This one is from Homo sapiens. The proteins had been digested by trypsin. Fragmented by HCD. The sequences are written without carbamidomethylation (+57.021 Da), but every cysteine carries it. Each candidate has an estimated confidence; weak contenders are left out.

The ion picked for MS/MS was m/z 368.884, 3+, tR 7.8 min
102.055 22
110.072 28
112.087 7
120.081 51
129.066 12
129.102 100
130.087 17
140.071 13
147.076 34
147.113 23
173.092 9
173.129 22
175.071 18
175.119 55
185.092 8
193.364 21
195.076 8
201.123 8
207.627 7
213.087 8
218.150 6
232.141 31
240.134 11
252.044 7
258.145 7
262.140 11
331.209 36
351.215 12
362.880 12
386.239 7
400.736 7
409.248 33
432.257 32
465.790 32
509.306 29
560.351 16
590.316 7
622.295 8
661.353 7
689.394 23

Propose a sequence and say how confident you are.
SSIKEKTVGR 0.99

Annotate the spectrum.
102.055 Imm-E; 112.087 Imm-R-NH3; 147.076 a2; 173.129 internal-SI-CO; 175.071 b2; 175.119 y1; 201.123 internal-SI; 207.627 y4-H2O(2+); 232.141 y2; 240.134 internal-KE-H2O; 258.145 internal-KE; 331.209 y3; 362.880 precursor-H2O(3+); 386.239 internal-KEK; 400.736 y7-NH3(2+); 409.248 y7(2+); 432.257 y4; 465.790 y8(2+); 509.306 y9(2+); 560.351 y5; 689.394 y6